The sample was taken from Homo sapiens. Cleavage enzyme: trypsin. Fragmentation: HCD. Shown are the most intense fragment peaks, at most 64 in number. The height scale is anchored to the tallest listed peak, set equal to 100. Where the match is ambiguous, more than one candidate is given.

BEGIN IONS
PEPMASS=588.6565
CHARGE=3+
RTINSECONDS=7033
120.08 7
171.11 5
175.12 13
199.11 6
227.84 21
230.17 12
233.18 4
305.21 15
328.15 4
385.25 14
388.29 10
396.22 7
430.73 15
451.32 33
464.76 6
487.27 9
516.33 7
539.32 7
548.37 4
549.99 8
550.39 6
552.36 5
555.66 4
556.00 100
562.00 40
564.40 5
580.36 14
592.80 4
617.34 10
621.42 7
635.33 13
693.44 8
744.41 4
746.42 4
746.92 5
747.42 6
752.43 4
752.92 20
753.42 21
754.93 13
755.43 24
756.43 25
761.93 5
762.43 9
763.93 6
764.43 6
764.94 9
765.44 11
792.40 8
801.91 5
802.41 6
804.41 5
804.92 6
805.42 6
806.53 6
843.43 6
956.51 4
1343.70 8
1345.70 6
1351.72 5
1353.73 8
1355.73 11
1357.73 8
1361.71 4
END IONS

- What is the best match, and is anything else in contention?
  (+304.21)-NTDRS(+79.97)LLEK(+304.21)
Confidence: 99%
Also possible: nothing close

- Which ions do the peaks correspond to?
  451.32 -> y1, 580.36 -> y2, 693.44 -> y3, 806.53 -> y4, 487.27 -> y5++, 1345.70 -> y8, 635.33 -> b3, 396.22 -> b4++, 592.80 -> b7++, 516.33 -> y6-H3PO4++, 430.73 -> b5-H3PO4++, 556.00 -> prec-H3PO4+++, 305.21 -> cleaved tag